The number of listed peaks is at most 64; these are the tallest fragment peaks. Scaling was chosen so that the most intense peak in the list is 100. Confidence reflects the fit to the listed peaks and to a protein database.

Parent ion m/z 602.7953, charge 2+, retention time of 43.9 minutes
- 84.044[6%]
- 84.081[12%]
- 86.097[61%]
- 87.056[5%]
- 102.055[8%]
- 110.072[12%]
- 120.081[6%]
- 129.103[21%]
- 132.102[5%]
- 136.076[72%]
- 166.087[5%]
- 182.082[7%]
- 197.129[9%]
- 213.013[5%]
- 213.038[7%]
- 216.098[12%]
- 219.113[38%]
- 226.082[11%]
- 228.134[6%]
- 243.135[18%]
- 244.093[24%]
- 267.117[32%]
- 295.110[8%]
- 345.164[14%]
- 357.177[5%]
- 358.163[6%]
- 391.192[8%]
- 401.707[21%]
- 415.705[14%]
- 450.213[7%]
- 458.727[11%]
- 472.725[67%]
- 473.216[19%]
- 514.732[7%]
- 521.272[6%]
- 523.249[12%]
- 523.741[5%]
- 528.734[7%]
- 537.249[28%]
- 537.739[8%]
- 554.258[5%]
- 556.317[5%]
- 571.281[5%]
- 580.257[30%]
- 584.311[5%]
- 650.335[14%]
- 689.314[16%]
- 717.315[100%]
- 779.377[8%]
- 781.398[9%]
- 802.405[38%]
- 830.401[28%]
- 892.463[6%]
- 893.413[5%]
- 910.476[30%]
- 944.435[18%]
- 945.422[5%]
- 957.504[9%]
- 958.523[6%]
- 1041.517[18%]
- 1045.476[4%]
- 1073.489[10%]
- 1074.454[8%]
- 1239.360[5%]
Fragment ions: {"132.10": "y1 +I", "910.48": "y7", "1041.52": "y8 +M", "295.11": "b2 +YM", "580.26": "b4 +ER", "717.32": "b5 +H", "830.40": "b6 +I", "415.71": "b6 2+", "944.44": "b7 +N", "472.73": "b7 2+", "1073.49": "b8 +E", "537.25": "b8 2+", "243.14": "y2-H2O", "357.18": "y3-H2O", "358.16": "y3-NH3", "892.46": "y7-H2O", "528.73": "b8-NH3 2+", "267.12": "a2", "802.41": "a6", "216.10": "NE-CO internal", "226.08": "NE-H2O internal", "228.13": "IN internal", "244.09": "NE internal", "84.04": "Imm-E-H2O", "86.10": "Imm-L/I", "87.06": "Imm-N", "102.06": "Imm-E", "110.07": "Imm-H", "136.08": "Imm-Y"}
Top hit: YMERHINEI
P(correct): 99%
Modified residues: none
Calculated mass: 1203.5706 Da
Error: +4.5 ppm
Explained intensity: 67%
Bond coverage: 7 of 8
Source protein: Enhancer of filamentation 1 (NEDD9, Q14511)
Location: 440-448
Residues the ladder does not order: E3-R4

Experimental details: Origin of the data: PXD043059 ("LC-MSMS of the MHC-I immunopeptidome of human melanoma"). The sample is from Homo sapiens. Experimental condition: extract: MHC class I immunoprecipitated peptides. The peptides were measured without protease digestion. Mass spectrometer used: orbitrap.